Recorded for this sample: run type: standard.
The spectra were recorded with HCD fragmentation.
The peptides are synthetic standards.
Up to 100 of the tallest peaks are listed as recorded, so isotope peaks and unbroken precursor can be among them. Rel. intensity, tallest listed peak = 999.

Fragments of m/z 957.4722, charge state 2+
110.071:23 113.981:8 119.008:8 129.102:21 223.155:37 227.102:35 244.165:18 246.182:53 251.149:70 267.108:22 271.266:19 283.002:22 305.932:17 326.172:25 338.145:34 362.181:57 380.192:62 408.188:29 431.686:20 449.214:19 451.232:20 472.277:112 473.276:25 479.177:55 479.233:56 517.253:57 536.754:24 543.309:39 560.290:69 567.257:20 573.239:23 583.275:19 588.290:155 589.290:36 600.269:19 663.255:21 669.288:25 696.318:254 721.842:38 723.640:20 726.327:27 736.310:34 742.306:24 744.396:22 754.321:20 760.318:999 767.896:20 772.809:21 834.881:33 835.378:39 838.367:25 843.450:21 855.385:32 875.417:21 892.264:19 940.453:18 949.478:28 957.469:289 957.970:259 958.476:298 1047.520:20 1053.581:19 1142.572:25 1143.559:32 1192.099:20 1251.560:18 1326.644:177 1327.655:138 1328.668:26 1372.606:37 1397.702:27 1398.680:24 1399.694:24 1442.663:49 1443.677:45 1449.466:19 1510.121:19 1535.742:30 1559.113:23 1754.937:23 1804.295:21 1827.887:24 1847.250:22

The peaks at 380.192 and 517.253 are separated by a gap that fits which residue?
gap=137.061; residue=histidine (H); residue mass=137.059

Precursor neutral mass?
First m/z − 1.00728, then × 2: 1912.930 Da.

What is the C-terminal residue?
K (lysine).

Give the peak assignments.
110.071 immonium H, 129.102 y1-H2O, 223.155 a2, 246.182 y2, 251.149 b2, 326.172 int(PEV), 338.145 int(EHA), 362.181 b3-H2O, 380.192 b3, 451.232 int(LEHA), 472.277 y4, 473.276 y4 isotope, 517.253 b4, 543.309 y5, 583.275 int(PSPSDV), 588.290 b5, 589.290 b5 isotope, 721.842 b14^2, 744.396 y7, 834.881 b16^2, 835.378 b16^2 isotope, 843.450 y8, 875.417 b17-H2O^2, 957.469 prec^2, 957.970 prec^2 isotope, 958.476 prec^2 2nd isotope, 1142.572 y11, 1326.644 y13, 1327.655 y13 isotope, 1328.668 y13 2nd isotope, 1397.702 y14, 1442.663 b14, 1443.677 b14 isotope

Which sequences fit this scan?
HLEHAPSPSDVSNAPEVK (99%)

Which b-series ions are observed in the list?
b2, b3, b4, b5, b14 and b16.

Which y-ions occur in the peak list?
y2, y4, y5, y7, y8, y11, y13 and y14.